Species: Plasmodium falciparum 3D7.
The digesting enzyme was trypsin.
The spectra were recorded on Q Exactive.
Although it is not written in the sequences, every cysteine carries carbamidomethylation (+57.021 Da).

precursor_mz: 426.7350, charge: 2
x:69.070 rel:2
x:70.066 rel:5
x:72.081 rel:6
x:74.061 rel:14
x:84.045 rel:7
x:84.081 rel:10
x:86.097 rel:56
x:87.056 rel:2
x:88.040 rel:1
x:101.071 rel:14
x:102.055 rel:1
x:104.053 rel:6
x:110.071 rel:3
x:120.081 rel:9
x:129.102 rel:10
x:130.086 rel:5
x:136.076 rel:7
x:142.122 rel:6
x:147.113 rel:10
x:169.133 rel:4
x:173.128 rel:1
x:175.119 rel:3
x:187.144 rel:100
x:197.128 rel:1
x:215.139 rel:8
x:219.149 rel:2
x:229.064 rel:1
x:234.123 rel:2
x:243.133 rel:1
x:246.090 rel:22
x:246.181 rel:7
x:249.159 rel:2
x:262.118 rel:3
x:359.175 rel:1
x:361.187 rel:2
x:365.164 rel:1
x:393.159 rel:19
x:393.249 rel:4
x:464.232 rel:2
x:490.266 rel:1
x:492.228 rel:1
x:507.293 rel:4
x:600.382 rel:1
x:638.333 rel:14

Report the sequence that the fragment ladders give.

The neutral mass of the precursor (m/z 426.7350, 2+) is 851.455 Da.

y series, C-terminal residue first, counted from water plus a proton (19.018):
y1 147.113: +128.095 = K
y2 246.181: +99.068 = V
y3 393.249: +147.068 = F
y4 507.293: +114.044 = N
y5 638.333: +131.040 = M
Interval from the last y ion to the full peptide (MH+): 214.13 = a gap, perhaps L/I + T

Combined: <214.13>MNFVK. These steps give only the mass of each gap.

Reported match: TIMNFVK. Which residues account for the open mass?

- TI: calculated 214.132, observed 214.13
The peptide's calculated mass is 851.458 Da.

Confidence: confident
Matched peaks:
| m/z | ion |
|---|---|
| 147.113 | y1 |
| 246.181 | y2 |
| 393.249 | y3 |
| 507.293 | y4 |
| 638.333 | y5 |
| 215.139 | b2 |
| 129.102 | y1-H2O |
| 130.086 | y1-NH3 |
| 490.266 | y4-NH3 |
| 197.128 | b2-H2O |
| 74.061 | a1 |
| 187.144 | a2 |
| 234.123 | int NF-CO |
| 246.090 | int MN |
| 262.118 | int NF |
| 359.175 | int IMN |
| 361.187 | int NFV |
| 393.159 | int MNF |
| 492.228 | int MNFV |
| 72.081 | imm. V |
| 84.081 | imm. K-NH3 |
| 86.097 | imm. L/I |
| 87.056 | imm. N |
| 104.053 | imm. M |
| 120.081 | imm. F |